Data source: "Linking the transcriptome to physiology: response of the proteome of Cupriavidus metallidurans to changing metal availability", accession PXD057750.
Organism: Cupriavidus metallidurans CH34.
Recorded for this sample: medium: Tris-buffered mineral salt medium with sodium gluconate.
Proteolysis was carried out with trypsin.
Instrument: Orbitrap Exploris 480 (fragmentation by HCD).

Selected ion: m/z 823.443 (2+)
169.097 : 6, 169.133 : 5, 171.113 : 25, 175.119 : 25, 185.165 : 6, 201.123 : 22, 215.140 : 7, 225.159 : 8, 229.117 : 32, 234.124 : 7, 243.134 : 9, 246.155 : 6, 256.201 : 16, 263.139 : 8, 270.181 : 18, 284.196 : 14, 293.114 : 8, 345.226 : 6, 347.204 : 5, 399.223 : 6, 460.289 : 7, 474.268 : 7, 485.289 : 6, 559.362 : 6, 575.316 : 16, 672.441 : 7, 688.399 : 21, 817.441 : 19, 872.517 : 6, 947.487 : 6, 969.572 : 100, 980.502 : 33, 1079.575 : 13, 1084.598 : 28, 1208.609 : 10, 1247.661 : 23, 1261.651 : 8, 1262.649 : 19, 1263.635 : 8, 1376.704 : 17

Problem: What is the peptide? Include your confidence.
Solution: GIVEYDPAELVITAR, confident, 99%

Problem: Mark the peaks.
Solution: 169.097 [int PA] | 171.113 [b(2)] | 175.119 [y(1)] | 201.123 [int VE-CO] | 215.140 [int IT] | 229.117 [int VE] | 243.134 [int EL] | 246.155 [y(2)] | 270.181 [b(3)] | 293.114 [int EY] | 347.204 [y(3)] | 399.223 [b(4)] | 460.289 [y(4)] | 485.289 [y(9) 2+] | 559.362 [y(5)] | 672.441 [y(6)] | 872.517 [y(8)] | 969.572 [y(9)] | 1084.598 [y(10)] | 1247.661 [y(11)] | 1376.704 [y(12)]

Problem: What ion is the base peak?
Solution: The peak at m/z 969.572 is y(9): the last 9 residues (PAELVITAR), charge 1+.

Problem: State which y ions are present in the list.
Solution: y1, y2, y3, y4, y5, y6, y8, y9, y10, y11 and y12.

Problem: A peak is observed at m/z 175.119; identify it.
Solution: Peak m/z 175.119 -> y(1): the last residue (R), charge 1+.